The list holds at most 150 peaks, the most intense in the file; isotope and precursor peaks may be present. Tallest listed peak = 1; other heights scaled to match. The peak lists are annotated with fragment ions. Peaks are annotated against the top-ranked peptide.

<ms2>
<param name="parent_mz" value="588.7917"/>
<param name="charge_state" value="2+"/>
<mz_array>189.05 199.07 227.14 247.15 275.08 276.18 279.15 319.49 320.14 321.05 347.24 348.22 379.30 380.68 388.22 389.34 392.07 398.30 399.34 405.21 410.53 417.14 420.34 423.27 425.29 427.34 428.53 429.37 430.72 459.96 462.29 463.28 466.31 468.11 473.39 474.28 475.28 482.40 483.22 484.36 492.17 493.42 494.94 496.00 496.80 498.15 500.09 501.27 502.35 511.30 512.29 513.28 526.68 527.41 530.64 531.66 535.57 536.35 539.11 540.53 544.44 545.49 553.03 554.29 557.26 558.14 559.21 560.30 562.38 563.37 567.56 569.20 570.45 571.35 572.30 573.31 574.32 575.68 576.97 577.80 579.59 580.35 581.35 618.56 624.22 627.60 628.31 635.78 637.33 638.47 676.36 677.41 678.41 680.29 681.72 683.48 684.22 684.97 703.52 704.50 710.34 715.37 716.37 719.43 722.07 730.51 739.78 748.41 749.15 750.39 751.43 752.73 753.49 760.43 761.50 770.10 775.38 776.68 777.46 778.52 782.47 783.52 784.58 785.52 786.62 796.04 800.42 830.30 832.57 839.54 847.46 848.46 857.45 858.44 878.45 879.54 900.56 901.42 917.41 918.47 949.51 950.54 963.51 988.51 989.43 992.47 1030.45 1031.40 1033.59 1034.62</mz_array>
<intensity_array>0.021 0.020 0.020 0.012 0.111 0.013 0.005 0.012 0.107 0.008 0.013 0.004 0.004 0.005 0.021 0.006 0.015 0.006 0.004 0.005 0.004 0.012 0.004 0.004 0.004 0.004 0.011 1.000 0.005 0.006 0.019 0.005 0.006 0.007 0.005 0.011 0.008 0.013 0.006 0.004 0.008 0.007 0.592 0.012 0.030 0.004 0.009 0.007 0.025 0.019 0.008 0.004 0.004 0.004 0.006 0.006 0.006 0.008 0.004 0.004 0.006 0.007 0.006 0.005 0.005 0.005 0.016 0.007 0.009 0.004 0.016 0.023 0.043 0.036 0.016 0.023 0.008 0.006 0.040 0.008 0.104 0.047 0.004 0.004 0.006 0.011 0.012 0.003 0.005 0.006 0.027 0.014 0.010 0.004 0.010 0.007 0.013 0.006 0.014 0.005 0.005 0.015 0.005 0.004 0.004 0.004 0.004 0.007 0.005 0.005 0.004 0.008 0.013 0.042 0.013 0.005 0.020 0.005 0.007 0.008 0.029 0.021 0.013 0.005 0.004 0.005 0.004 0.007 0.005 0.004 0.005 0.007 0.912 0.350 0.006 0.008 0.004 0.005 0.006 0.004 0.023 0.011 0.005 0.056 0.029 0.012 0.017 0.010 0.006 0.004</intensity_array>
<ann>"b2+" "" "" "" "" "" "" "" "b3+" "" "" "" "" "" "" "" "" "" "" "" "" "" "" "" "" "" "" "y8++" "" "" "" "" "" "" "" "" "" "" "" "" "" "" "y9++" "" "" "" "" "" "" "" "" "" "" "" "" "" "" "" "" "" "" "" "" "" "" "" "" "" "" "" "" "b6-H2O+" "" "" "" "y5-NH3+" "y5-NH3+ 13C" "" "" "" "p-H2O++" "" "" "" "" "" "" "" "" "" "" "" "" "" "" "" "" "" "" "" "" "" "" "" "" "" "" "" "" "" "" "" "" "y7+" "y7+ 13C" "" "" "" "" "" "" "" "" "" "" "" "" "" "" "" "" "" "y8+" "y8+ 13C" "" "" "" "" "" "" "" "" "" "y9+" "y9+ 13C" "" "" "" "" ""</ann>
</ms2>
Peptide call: GMMPGIQDSLK [firm]
Elemental formula: C49H85N13O16S2; Error: +0.8 ppm; Bond coverage: 3 of 10; Source protein: Ferredoxin--NADP reductase, chloroplastic (KP509_39G037900, A0A8T2Q0I3); Location: 341-351; Taxon: Ceratopteris richardii; Measured neutral mass: 1175.569 Da; Order taken from the database: G1-M2, G5-K11

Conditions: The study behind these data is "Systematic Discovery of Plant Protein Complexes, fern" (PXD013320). The sample was prepared from Ceratopteris richardii. Experimental condition: run type: fraction series; material: frond extract; extract: native extract, size exclusion chromatography. The proteins had been digested by trypsin. The mass spectrometer used for acquisition was Orbitrap Fusion. Fragment tolerance: 0.5 m/z.